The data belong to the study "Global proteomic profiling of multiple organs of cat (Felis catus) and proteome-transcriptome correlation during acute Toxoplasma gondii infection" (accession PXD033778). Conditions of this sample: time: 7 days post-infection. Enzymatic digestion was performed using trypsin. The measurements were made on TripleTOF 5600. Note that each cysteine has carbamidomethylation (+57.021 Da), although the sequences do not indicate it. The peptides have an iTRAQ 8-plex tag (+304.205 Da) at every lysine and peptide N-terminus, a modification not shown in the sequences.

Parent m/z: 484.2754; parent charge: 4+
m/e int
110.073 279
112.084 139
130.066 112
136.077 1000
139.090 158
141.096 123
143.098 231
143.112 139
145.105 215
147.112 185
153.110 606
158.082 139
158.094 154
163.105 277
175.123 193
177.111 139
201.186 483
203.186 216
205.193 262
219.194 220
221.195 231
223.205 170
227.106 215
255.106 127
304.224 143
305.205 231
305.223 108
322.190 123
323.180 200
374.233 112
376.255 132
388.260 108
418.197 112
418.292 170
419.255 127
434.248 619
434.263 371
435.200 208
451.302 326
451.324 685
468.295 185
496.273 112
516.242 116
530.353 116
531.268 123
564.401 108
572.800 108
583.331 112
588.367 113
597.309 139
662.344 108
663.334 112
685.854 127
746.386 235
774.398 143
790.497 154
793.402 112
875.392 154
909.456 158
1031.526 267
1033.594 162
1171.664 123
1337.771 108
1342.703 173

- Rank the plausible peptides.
  #1 EYYDRLPELK (confidence 99%)

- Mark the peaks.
  136.077 imm. Y; 434.248 b1+; 435.200 int(YDR); 451.324 y1+; 530.353 y6++; 564.401 y2+; 572.800 b6++; 597.309 b2+; 685.854 b8++; 790.497 y4+; 875.392 b4+; 1031.526 b5+; 1337.771 y8+